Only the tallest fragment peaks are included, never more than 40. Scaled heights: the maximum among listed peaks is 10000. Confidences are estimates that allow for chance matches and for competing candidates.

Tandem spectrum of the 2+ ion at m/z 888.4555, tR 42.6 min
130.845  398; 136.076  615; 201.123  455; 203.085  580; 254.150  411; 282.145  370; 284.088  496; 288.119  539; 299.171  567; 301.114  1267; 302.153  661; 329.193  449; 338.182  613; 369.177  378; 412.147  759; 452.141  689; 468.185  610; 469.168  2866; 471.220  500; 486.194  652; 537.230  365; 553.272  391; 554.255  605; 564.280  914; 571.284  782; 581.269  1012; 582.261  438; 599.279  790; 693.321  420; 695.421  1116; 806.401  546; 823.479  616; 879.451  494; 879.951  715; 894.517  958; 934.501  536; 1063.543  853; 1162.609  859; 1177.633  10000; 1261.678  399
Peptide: QGDQGIPGEAGAPGLVGPR
How sure: 90%
Runners-up: none found
Modified residues: none | Formula: C75H122N24O26 | Calculated mass: 1774.8962 Da | Precursor error: +0.1 ppm | Intensity explained: 67% | Backbone bonds with an ion: 7 of 18 | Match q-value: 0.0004 | Observed mass: 1774.896 Da
Interpreted peaks:
130.845  398 (none); 136.076  615 (none); 201.123  455 (none); 203.085  580 (none); 254.150  411 (internal VGP); 282.145  370 (none); 284.088  496 (b3-NH3); 288.119  539 (none); 299.171  567 (internal QGI); 301.114  1267 (b3); 302.153  661 (none); 329.193  449 (y3); 338.182  613 (none); 369.177  378 (none); 412.147  759 (b4-NH3); 452.141  689 (none); 468.185  610 (b5-H2O); 469.168  2866 (b5-NH3); 471.220  500 (none); 486.194  652 (b5); 537.230  365 (none); 553.272  391 (none); 554.255  605 (none); 564.280  914 (none); 571.284  782 (a6); 581.269  1012 (b6-H2O); 582.261  438 (none); 599.279  790 (b6); 693.321  420 (none); 695.421  1116 (y7); 806.401  546 (none); 823.479  616 (y9); 879.451  494 (parent-H2O++); 879.951  715 (parent-NH3++); 894.517  958 (y10); 934.501  536 (none); 1063.543  853 (none); 1162.609  859 (none); 1177.633  10000 (y13); 1261.678  399 (none)

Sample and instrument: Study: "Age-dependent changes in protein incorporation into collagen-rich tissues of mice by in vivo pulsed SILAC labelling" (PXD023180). The sample analysed here came from Mus musculus. Experimental condition: treatment: pulsed SILAC heavy lysine diet. Digestion of the proteins employed trypsin. Note that fragmentation was by HCD.